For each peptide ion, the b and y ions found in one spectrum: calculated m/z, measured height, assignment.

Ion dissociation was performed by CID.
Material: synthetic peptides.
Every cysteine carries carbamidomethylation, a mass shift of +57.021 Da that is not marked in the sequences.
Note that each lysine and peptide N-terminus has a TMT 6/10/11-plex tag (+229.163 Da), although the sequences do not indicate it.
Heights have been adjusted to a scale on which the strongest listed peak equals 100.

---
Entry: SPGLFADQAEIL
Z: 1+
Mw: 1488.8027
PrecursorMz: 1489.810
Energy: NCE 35
x: [471.276, 584.361, 731.429, 802.466, 917.493, 1045.552, 1116.589, 1173.615, 1245.631, 1358.715]
rel: [2, 8, 12, 10, 74, 24, 28, 35, 89, 100]
annotation: ["b3", "b4", "b5", "b6", "b7", "b8", "b9", "y11", "b10", "b11"]

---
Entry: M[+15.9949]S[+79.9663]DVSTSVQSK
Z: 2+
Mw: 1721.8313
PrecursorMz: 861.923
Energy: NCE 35
x: [376.276, 377.206, 463.308, 483.277, 532.811, 544.204, 590.325, 591.366, 659.231, 673.824, 690.435, 758.299, 777.467, 845.331, 878.514, 946.379, 965.547, 1064.615, 1132.479, 1179.642, 1260.538, 1346.640, 1347.570]
rel: [40, 15, 23, 2, 2, 9, 11, 33, 57, 22, 18, 48, 31, 14, 27, 2, 54, 100, 2, 41, 9, 11, 9]
annotation: ["y1", "b1", "y2", "y7++", "y8++", "b2", "y9++", "y3", "b3", "y10++", "y4", "b4", "y5", "b5", "y6", "b6", "y7", "y8", "b8", "y9", "b9", "y10", "b10"]

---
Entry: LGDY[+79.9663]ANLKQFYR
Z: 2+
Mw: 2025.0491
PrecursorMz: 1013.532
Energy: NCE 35
x: [338.182, 343.254, 400.276, 485.251, 515.303, 613.309, 707.381, 756.384, 758.332, 771.410, 813.898, 829.369, 842.408, 844.944, 926.476, 943.412, 970.567, 1056.496, 1083.651, 1197.694, 1268.731, 1413.754, 1511.761, 1541.813, 1626.788, 1683.809, 1688.881, 1851.945]
rel: [3, 11, 6, 10, 100, 20, 17, 38, 10, 6, 4, 6, 36, 9, 32, 99, 27, 9, 15, 13, 12, 38, 60, 9, 6, 19, 3, 11]
annotation: ["y2", "b1", "b2", "y3", "b3", "y4", "b8++", "y9++", "b4", "b9++", "y10++", "b5", "y11++", "b10++", "b11++", "b6", "y5", "b7", "y6", "y7", "y8", "b8", "y9", "b9", "y10", "y11", "b10", "b11"]

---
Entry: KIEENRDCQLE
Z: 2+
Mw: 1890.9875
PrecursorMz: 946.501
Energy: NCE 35
x: [536.824, 549.234, 587.428, 614.874, 664.261, 672.388, 700.512, 752.403, 816.432, 820.362, 829.555, 872.974, 934.405, 958.597, 1063.447, 1072.640, 1192.490, 1305.574, 1343.768]
rel: [2, 1, 29, 12, 9, 100, 17, 15, 59, 5, 35, 72, 23, 30, 21, 7, 10, 20, 9]
annotation: ["b5++", "y4", "b1", "b6++", "y5", "b7++", "b2", "b8++", "b9++", "y6", "b3", "b10++", "y7", "b4", "y8", "b5", "y9", "y10", "b7"]